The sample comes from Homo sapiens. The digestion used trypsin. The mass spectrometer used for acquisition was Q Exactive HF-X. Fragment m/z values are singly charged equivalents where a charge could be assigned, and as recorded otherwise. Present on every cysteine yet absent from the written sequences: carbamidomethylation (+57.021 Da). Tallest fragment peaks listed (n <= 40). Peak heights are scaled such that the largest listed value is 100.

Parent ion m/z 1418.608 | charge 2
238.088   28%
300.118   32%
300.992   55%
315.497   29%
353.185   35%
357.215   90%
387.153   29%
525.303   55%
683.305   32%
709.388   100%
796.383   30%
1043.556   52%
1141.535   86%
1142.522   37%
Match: STS(ph)PSDSLPCSLAGSPAPS(ph)PAPSPAPAGL
ID confidence: 15%
Other possibilities: STSPSDS(ph)LPCSLAGSPAPS(ph)PAPSPAPAGL (15%); STSPSDSLPCSLAGS(ph)PAPS(ph)PAPSPAPAGL (10%); STSPS(ph)DSLPCSLAGSPAPS(ph)PAPSPAPAGL (5%)
Neutral mass: 2835.201 Da
Peak annotations under the best match: {"y4": 357.215, "y6": 525.303, "y8": 709.388, "y12": 1141.535, "y12-H3PO4": 1043.556, "PSD internal": 300.118, "SPAP internal": 353.185, "PSDS internal": 387.153}